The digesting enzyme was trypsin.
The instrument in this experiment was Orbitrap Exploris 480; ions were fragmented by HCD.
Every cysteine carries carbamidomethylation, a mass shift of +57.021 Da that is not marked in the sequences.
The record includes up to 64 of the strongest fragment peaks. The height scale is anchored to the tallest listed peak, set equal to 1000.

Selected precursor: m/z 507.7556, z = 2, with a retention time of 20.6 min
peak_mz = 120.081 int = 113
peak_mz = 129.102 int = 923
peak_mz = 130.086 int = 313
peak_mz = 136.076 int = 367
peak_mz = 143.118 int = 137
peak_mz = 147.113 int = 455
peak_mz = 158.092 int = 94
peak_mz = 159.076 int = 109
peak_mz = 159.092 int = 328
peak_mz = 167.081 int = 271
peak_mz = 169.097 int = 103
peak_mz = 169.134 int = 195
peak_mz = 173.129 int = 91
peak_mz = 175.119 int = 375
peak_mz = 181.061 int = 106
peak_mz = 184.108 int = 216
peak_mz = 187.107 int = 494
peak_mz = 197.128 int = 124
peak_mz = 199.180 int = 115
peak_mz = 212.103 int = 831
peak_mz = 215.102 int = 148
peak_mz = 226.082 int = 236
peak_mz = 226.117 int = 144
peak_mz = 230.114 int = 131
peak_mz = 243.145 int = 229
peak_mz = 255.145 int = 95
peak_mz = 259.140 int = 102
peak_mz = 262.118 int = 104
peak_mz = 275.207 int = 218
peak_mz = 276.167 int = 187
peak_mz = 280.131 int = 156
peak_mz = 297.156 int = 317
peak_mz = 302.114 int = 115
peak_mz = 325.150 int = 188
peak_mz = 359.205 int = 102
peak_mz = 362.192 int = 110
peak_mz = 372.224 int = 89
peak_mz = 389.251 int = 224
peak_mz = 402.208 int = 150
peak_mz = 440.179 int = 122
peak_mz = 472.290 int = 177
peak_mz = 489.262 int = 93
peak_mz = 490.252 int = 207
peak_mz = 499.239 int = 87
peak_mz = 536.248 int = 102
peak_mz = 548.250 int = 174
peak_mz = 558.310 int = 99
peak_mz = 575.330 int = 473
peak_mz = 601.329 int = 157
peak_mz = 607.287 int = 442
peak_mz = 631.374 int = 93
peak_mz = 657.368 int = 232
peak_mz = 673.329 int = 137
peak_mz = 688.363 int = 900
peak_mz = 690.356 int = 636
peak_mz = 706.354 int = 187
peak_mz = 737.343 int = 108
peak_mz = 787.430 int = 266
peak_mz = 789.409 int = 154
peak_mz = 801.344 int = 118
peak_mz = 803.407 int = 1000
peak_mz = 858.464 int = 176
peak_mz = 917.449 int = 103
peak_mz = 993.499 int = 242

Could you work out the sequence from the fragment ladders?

The precursor is at m/z 507.7556, its charge is 2+, and its neutral mass is 1013.497 Da.

y ladder, read from the C-terminal end, beginning with water plus a proton (19.018):
y1 175.119: +156.101 = R
y2 276.167: +101.048 = T
y4 536.248: +260.081 = a mass that would fit E + M
y5 607.287: +71.039 = A
y6 706.354: +99.067 = V
y7 803.407: +97.053 = P
y8 917.449: +114.042 = N
Beyond the last y ion, up to the whole peptide (MH+): 97.05 = P

Partial sequence: PNPVA(260.081 Da)TR.

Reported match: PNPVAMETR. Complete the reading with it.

ME accounts for the 260.081 gap (calc. 260.083).
Total: 1013.496 Da calculated, 1013.497 Da from the precursor.

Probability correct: 99%
Identified fragments: 803.407: y7 | 212.103: b2 | 607.287: y5 | 175.119: y1 | 184.108: a2 | 706.354: y6 | 276.167: y2 | 402.208: y7^2 | 917.449: y8 | 536.248: y4 | 259.140: y2-NH3 | 158.092: y1-NH3 | 499.239: p-NH3^2